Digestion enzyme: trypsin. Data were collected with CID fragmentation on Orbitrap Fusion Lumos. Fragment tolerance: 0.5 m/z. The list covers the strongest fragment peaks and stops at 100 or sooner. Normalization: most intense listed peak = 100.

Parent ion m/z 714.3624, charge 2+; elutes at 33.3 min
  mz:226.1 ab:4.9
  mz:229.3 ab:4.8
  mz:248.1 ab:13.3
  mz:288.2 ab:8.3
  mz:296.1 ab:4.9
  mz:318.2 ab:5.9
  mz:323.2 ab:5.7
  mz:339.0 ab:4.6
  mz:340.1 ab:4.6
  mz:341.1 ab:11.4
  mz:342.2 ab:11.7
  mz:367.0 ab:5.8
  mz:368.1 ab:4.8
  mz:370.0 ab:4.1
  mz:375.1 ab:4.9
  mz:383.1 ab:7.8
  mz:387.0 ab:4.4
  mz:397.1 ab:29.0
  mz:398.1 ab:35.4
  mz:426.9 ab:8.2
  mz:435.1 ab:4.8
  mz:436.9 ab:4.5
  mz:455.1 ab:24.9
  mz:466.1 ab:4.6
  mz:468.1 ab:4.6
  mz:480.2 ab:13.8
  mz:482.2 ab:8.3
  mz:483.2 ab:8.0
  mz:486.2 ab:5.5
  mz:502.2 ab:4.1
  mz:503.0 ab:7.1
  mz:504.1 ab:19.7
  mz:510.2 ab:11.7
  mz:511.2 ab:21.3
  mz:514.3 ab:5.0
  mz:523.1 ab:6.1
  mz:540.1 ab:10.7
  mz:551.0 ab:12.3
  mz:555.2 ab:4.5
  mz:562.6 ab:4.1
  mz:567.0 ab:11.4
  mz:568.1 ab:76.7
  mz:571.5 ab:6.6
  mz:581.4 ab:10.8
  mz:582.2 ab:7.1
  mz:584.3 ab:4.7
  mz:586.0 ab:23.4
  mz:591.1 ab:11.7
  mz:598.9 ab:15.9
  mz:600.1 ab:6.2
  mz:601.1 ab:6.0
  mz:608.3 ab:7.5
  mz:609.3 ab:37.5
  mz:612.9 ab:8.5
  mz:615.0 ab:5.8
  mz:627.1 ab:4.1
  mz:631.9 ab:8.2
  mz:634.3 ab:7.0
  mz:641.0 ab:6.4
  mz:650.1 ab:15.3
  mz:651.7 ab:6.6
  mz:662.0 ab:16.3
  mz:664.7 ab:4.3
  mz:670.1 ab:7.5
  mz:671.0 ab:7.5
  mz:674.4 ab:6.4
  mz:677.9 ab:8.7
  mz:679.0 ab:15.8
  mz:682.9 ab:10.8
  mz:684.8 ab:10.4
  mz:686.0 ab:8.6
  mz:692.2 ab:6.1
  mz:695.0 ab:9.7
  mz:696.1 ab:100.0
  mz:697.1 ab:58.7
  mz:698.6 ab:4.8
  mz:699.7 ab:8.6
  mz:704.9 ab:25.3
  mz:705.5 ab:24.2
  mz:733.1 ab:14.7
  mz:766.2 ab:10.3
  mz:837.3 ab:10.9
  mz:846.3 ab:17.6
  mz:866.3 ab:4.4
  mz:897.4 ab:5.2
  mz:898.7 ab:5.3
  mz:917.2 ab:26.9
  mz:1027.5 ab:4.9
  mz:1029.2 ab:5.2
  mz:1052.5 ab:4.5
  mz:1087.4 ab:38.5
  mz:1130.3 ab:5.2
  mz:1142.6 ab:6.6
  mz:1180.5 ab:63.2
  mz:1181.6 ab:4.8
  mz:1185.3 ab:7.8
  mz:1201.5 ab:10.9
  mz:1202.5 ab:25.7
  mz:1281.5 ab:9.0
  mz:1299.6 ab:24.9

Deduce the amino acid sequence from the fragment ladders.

For the precursor at m/z 714.3624 in charge state 2+, the neutral mass is 1426.710 Da.

y series, read from the C-terminus, starting from water plus a proton (19.018):
y2 248.1: +229.1 = a mass that would fit D + N, or K/Q + T
y4 591.1: +343.0 = a mass that would fit C(+125.05) + D
y ion 846.3: +255.2 = a mass that would fit R + V
y ion 917.2: +70.9 = A
y ion 1087.4: +170.2 = a mass that would fit A + V, or G + L/I
y ion 1202.5: +115.1 = D
y ion 1299.6: +97.1 = P
The last y ion falls 128.1 short of MH+, which corresponds to K/Q

b-ion series, N-terminus onward, starting at 1.007 (a proton):
b2 226.1: +225.1 = a mass that would fit K/Q + P
b3 341.1: +115.0 = D
b4 398.1: +57.0 = G
b5 511.2: +113.1 = L/I
b ion 837.3: +326.1 = perhaps Y + Y
b ion 1180.5: +343.2 = a mass that would fit C(+125.05) + D
b ion 1281.5: +101.0 = T
From: last b ion; to: whole peptide (MH+ - H2O); difference: 128.2 = K/Q

Partial sequence: (K/Q)PDGLA<gap 255.2><gap 343.2>T(K/Q). Any L could be I.

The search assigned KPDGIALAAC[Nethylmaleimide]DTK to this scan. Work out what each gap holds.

255.2 = LAA (calculated 255.158)
343.2 = C[Nethylmaleimide]D (calculated 343.084)
Whole peptide: calculated 1426.713 Da, measured 1426.710.

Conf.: high, 99%
Interpreted peaks: y2 at 248.1, y4 at 591.1, y7 at 846.3, y8 at 917.2, y10 at 1087.4, y11 at 1202.5, y12 at 1299.6, b2 at 226.1, b3 at 341.1, b4 at 398.1, b5 at 511.2, b9 at 837.3, b11 at 1180.5, b12 at 1281.5, b3-H2O at 323.2, a4 at 370.0, prec-H2O 2+ at 705.5, b11 iso1 at 1181.6